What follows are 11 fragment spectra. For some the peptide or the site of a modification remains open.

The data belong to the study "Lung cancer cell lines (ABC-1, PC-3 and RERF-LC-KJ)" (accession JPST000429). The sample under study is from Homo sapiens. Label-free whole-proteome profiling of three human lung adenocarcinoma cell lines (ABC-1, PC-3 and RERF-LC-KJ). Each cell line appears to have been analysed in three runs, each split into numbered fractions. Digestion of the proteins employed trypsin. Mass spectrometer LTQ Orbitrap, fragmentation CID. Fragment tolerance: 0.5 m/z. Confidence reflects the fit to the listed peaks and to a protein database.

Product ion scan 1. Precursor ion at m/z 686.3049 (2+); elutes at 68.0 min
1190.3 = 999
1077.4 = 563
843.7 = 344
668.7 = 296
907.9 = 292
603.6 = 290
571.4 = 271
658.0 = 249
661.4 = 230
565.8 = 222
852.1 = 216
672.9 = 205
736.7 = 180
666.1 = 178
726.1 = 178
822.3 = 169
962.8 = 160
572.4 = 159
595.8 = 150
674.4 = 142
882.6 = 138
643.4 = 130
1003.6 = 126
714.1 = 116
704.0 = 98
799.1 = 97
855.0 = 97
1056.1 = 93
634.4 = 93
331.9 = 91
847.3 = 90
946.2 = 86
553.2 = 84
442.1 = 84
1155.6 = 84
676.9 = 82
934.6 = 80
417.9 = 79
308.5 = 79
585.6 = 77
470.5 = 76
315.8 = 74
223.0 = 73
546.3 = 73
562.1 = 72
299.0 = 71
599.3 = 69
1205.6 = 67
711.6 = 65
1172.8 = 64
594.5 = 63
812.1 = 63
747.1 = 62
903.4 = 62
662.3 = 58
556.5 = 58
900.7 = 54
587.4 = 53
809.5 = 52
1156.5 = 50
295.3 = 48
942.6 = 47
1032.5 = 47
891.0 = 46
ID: DVTGPDEESFLY 99%
Modified residues: none
Explained intensity: 25%
Bond coverage: 5 of 11
Observed mass: 1370.595 Da
Annotated peaks: 1190.3 (b11) | 1077.4 (b10) | 658.0 (y5) | 714.1 (b7) | 1056.1 (y9) | 442.1 (y3) | 315.8 (b3)

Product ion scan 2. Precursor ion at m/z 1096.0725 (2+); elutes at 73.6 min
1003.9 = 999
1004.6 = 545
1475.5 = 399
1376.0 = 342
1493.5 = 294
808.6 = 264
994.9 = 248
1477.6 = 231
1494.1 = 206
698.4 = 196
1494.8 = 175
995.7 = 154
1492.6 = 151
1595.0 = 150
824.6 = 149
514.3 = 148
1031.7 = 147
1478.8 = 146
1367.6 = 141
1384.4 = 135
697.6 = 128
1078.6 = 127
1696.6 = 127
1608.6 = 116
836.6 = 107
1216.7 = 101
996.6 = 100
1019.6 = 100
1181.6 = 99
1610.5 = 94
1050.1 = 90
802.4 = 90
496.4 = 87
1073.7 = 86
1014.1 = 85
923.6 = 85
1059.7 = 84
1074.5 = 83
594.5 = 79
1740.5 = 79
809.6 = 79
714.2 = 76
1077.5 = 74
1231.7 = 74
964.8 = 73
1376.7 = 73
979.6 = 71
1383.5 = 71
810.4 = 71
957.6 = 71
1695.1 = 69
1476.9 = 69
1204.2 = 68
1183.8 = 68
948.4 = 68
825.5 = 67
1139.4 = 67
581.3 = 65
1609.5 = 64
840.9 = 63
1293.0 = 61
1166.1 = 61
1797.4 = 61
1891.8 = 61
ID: not identified
Observed mass: 2190.130 Da

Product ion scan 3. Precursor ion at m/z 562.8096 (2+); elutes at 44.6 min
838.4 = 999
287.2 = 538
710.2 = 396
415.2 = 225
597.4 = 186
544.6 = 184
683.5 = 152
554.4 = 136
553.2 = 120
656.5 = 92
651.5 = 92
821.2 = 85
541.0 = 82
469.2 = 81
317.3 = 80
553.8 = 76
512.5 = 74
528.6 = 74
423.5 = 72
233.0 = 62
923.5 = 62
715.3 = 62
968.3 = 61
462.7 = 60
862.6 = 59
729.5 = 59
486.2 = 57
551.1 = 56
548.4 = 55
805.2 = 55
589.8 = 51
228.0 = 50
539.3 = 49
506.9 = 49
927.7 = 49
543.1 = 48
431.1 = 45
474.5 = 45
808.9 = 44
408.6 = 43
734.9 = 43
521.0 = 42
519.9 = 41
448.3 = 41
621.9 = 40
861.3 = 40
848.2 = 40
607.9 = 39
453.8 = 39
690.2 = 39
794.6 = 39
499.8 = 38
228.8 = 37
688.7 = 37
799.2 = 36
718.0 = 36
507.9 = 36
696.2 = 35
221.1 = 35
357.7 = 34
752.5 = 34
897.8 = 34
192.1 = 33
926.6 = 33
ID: LQNLQLQPGN 60%
Observed mass: 1123.605 Da
Annotated peaks: 838.4 (b7) | 287.2 (y3) | 710.2 (b6) | 415.2 (y4) | 597.4 (b5) | 656.5 (y6) | 469.2 (b4) | 752.5 (y7-NH3)

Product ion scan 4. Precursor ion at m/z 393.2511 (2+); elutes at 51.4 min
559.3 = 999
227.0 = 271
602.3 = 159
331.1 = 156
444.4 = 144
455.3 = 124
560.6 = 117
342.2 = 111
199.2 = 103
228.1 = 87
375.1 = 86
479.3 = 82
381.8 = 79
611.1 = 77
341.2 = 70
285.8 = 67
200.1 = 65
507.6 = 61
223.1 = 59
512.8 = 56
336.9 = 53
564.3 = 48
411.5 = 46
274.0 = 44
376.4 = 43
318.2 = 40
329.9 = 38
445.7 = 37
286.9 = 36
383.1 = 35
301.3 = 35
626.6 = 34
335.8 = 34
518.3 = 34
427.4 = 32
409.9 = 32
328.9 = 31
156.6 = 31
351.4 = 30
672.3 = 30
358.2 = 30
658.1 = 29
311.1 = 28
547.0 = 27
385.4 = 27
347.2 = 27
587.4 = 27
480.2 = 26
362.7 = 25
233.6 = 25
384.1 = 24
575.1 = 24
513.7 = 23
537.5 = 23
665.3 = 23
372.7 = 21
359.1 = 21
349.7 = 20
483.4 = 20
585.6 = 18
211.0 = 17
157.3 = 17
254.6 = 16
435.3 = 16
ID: LLDLGVR 80% / LINNAIK 15%
The evidence is split between these peptides.
Observed mass: 784.488 Da
Annotated peaks, taking the likeliest candidate: 559.3 (y5) | 227.0 (b2) | 331.1 (y3) | 444.4 (y4) | 455.3 (b4) | 342.2 (b3) | 199.2 (a2) | 274.0 (y2) | 672.3 (y6)

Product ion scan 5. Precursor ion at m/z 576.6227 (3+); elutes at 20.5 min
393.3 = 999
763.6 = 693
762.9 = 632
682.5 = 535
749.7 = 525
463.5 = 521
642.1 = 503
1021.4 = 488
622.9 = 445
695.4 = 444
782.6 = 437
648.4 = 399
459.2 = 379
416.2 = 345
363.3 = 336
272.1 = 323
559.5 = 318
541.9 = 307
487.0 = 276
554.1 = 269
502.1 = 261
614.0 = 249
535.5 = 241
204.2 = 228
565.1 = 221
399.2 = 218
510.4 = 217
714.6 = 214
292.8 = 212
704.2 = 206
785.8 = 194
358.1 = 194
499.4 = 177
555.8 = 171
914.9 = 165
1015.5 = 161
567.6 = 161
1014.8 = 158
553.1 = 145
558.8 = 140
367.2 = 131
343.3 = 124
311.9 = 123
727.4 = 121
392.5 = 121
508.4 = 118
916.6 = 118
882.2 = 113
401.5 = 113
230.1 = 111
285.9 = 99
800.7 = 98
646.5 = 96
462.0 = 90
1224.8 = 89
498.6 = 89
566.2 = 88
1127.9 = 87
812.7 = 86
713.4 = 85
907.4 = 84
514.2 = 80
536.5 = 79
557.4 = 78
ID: TQHHVEALVEHQN(+0.98)GK 98%
Modified residues: deamidation on N13
Explained intensity: 28%
Bond coverage: 9 of 14
Observed mass: 1726.846 Da
Annotated peaks: 393.3 (b7-H2O++) | 762.9 (b13++) | 749.7 (y13++) | 463.5 (y8++) | 459.2 (b8++) | 204.2 (y2) | 292.8 (y5++) | 1015.5 (b9) | 367.2 (b3) | 508.4 (b9++) | 916.6 (b8) | 230.1 (b2) | 1224.8 (y11) | 498.6 (y9++) | 713.4 (y6)

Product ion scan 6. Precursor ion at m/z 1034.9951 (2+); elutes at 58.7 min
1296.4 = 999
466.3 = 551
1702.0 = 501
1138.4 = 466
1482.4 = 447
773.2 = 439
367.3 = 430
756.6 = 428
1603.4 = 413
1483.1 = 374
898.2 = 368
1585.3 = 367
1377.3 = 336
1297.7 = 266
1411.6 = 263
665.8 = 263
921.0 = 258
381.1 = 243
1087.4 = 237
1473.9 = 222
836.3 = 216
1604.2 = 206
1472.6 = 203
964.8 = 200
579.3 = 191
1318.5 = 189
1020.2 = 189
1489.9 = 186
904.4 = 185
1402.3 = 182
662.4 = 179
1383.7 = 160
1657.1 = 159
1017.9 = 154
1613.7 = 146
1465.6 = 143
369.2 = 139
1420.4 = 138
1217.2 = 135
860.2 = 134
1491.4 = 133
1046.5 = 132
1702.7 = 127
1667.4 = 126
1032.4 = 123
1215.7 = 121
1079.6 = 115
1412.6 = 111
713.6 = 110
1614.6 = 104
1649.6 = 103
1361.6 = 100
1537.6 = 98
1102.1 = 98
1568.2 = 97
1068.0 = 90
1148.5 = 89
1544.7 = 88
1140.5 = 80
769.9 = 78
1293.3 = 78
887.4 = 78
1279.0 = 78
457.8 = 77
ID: IDNLMADGTC[+71.0371]QDAAIVGYK 90%
Observed mass: 2067.976 Da
Annotated peaks: 1296.4 (y12) | 466.3 (y4) | 1138.4 (y10) | 1482.4 (y14) | 773.2 (b7) | 367.3 (y3) | 1603.4 (b15) | 1411.6 (y13) | 921.0 (y17++) | 1087.4 (b10-H2O) | 836.3 (y8) | 1604.2 (b15 iso1) | 1472.6 (b14-H2O) | 579.3 (y5) | 1613.7 (y15) | 1465.6 (y14-NH3) | 1702.7 (b16) | 1412.6 (y13 iso1) | 1614.6 (y15 iso1)

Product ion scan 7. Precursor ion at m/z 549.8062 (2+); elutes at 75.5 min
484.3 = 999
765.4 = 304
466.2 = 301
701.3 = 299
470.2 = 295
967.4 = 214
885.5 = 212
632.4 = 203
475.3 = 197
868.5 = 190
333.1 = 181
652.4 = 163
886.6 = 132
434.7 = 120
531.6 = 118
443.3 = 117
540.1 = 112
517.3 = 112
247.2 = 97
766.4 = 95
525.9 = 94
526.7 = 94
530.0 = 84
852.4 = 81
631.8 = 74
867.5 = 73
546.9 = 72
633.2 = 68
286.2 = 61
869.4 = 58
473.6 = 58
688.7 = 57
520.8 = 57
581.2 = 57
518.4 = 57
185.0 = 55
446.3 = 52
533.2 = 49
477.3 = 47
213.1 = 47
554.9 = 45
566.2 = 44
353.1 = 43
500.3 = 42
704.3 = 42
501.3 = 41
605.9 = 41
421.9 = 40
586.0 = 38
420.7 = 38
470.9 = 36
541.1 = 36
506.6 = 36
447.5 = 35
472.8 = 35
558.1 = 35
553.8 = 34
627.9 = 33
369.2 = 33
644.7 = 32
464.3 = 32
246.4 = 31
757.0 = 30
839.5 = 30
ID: VLPGVDALSN(+0.98)I 80% / VLPGVDALSNI selected as M+1 5%
The 1 Da shift has two readings: isotope or deamidation.
Observed mass: 1097.598 Da
Annotated peaks, taking the likeliest candidate: 765.4 (b8) | 466.2 (b5) | 967.4 (b10) | 868.5 (y9-H2O) | 652.4 (b7) | 247.2 (y2) | 766.4 (b8 iso1) | 852.4 (b9) | 581.2 (b6) | 185.0 (a2) | 213.1 (b2) | 500.3 (y5-H2O)

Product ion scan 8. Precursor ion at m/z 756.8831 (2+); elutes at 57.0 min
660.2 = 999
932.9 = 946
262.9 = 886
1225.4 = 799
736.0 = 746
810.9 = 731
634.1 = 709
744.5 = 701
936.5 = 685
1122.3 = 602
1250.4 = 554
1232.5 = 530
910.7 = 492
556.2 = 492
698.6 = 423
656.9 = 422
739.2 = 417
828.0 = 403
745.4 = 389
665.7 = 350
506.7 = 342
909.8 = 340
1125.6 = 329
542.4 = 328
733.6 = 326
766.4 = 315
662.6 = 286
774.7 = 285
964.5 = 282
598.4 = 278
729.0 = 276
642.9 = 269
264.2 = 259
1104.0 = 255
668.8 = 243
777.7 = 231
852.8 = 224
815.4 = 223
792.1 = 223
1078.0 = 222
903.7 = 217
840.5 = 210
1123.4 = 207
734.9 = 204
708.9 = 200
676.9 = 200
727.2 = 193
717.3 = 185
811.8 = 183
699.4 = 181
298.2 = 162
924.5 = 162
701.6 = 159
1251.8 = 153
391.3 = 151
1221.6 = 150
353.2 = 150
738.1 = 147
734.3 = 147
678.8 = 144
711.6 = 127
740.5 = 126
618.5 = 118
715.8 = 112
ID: C[+71.0371]LTQSGIAGGYKPF 35%
Observed mass: 1511.752 Da
Annotated peaks: 262.9 (y2) | 1225.4 (y12) | 1122.3 (b11) | 1250.4 (b12) | 739.2 (y7) | 1123.4 (b11 iso1)

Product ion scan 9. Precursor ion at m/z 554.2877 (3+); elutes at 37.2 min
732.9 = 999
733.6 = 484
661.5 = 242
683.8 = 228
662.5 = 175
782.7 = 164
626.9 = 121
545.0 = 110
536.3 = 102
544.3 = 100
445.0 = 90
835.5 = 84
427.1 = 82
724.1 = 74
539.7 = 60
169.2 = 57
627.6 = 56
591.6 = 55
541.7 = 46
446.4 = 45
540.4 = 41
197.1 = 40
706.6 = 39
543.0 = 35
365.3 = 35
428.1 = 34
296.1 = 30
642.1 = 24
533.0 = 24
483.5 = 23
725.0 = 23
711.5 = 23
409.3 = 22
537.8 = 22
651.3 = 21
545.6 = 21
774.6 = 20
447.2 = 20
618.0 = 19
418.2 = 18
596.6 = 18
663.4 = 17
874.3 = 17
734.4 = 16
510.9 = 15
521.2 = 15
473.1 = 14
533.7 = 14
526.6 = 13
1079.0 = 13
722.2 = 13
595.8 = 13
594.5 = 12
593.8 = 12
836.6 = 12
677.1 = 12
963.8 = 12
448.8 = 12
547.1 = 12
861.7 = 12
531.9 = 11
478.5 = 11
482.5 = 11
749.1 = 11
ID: PVVIC[+71.0371]DKEDTETIK 90%
Observed mass: 1659.841 Da
Annotated peaks: 732.9 (y12++) | 683.8 (y11++) | 782.7 (y13++) | 626.9 (y10++) | 536.3 (b9++) | 835.5 (y7) | 724.1 (y12-H2O++) | 169.2 (a2) | 591.6 (y5) | 706.6 (y6) | 642.1 (b11-H2O++) | 651.3 (b11++) | 836.6 (y7 iso1)

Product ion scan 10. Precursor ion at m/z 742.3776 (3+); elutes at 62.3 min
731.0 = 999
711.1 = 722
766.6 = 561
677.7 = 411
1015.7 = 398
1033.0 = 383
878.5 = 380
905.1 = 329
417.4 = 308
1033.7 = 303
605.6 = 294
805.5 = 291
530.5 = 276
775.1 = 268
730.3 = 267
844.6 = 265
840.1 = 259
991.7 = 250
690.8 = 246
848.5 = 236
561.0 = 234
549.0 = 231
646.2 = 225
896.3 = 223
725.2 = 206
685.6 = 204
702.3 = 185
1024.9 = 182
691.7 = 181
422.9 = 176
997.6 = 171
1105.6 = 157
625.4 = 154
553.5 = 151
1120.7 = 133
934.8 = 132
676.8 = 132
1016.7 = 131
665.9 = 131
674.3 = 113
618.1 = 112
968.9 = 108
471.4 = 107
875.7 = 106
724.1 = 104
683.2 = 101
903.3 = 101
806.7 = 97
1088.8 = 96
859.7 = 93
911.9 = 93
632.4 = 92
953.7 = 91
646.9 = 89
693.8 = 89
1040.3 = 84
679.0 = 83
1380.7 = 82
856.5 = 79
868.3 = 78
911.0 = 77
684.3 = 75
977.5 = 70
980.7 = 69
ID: ILHAELQQ(+0.98)YLGNPQESLDR 40% / ILHAELQQYLGN(+0.98)PQESLDR 35% / ILHAELQ(+0.98)QYLGNPQESLDR 15%
Same sequence; the site is what is uncertain.
Observed mass: 2224.111 Da
Annotated peaks, taking the likeliest candidate: 731.0 (b13-H2O++) | 711.1 (y12++) | 677.7 (b6) | 1015.7 (y9) | 417.4 (b4-H2O) | 805.5 (b7) | 775.1 (y13++) | 844.6 (y7) | 896.3 (y15++) | 422.9 (y7++) | 934.8 (b8) | 1016.7 (y9 iso1) | 968.9 (b17++) | 903.3 (b16-H2O++) | 806.7 (b7 iso1) | 859.7 (b15-H2O++)

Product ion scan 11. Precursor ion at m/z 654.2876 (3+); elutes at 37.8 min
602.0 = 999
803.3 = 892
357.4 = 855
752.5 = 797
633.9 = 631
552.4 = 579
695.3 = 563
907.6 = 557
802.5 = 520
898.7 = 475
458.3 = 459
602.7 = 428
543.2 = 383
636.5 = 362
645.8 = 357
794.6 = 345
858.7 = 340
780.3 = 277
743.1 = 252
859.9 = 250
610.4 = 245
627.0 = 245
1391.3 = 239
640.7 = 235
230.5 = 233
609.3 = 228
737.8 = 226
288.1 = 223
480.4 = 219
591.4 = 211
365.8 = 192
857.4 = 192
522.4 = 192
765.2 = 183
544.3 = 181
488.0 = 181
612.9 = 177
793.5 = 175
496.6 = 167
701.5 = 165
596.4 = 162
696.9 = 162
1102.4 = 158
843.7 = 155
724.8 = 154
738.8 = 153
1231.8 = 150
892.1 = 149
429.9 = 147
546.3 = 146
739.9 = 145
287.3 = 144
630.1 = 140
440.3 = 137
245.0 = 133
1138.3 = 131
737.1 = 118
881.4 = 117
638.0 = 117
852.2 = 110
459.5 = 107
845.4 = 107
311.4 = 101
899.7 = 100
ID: DHANYEEDEN(+0.98)GDITPIK 55% / DHAN(+0.98)YEEDENGDITPIK 25%
Same sequence; the site is what is uncertain.
Observed mass: 1959.841 Da
Annotated peaks, taking the likeliest candidate: 803.3 (b14++) | 357.4 (y3) | 752.5 (b13++) | 907.6 (b16++) | 458.3 (y4) | 858.7 (y8) | 365.8 (b6++) | 488.0 (b8++) | 1231.8 (y11) | 429.9 (y8++) | 459.5 (y4 iso1)